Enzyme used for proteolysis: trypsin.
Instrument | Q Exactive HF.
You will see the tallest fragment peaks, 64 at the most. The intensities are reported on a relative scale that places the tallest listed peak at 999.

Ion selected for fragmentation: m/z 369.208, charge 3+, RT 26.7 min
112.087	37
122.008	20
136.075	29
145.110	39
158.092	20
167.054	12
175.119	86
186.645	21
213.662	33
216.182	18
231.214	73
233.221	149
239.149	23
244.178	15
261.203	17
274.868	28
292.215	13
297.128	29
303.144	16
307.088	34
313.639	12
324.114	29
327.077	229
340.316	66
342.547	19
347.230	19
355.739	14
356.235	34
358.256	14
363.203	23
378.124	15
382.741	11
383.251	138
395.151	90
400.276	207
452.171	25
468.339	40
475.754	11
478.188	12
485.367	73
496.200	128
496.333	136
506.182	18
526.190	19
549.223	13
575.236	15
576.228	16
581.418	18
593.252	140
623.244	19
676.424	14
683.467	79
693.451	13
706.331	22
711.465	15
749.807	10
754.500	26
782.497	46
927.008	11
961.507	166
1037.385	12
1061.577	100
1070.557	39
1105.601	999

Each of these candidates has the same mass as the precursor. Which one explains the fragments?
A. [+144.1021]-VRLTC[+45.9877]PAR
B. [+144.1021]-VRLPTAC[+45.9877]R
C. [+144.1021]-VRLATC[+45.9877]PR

Chosen: B ([+144.1021]-VRLPTAC[+45.9877]R). b and y ions matched in the spectrum: 6 for A, 12 for B and 6 for C.

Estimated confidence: 0.99
Matched peaks:
mz,ion
175.119,y1
324.114,y2
395.151,y3
496.200,y4
593.252,y5
297.128,y5²⁺
706.331,y6
244.178,b1
400.276,b2
711.465,b5
356.235,b5²⁺
782.497,b6
158.092,y1-NH3
307.088,y2-NH3
378.124,y3-NH3
478.188,y4-H2O
575.236,y5-H2O
576.228,y5-NH3
383.251,b2-NH3
496.333,b3-NH3
693.451,b5-H2O
347.230,b5-H2O²⁺
382.741,b6-H2O²⁺
216.182,a1
485.367,a3
683.467,a5
754.500,a6
363.203,p-H2O³⁺
1105.601,p
112.087,R-NH3 immonium
145.110,intact tag